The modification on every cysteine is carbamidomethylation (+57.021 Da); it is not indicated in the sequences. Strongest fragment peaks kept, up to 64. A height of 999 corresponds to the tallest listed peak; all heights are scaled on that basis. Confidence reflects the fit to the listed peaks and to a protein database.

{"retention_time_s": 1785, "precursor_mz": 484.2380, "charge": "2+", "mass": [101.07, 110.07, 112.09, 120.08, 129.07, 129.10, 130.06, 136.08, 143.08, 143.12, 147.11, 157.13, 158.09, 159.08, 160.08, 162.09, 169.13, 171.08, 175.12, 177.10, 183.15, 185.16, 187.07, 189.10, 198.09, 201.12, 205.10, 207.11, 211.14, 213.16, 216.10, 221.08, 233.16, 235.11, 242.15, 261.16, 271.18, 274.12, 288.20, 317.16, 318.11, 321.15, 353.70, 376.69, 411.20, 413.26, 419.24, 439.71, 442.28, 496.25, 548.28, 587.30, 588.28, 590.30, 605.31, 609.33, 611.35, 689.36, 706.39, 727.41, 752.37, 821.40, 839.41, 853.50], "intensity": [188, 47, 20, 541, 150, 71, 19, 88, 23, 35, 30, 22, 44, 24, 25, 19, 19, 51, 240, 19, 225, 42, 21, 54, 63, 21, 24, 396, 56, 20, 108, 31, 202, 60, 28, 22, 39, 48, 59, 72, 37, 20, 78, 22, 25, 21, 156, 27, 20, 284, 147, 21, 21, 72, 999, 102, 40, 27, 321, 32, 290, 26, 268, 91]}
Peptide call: GASFGEMLR (firm)
Mods: none | Error: +2.2 ppm | Explained intensity: 62% | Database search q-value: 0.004 | Precursor neutral mass: 966.461 Da
Matched peaks: a2 101.07, imm. R-NH3 112.09, imm. F 120.08, b2 129.07, y1-NH3 158.09, int AS 159.08, y1 175.12, int FG-CO 177.10, int GE 187.07, b3-H2O 198.09, int FG 205.10, int SF-CO 207.11, b3 216.10, int SF 235.11, y2-NH3 271.18, y2 288.20, int GEM 318.11, y6^2+ 376.69, y7-H2O^2+ 411.20, y3 419.24, y4 548.28, y5-H2O 587.30, y5-NH3 588.28, y5 605.31, y6 752.37, y7-H2O 821.40, y7 839.41

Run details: Conditions of this sample: organism: Homo sapiens; material: ancient dental calculus; protein fraction: insoluble (GuHCl). The proteins underwent trypsin digestion.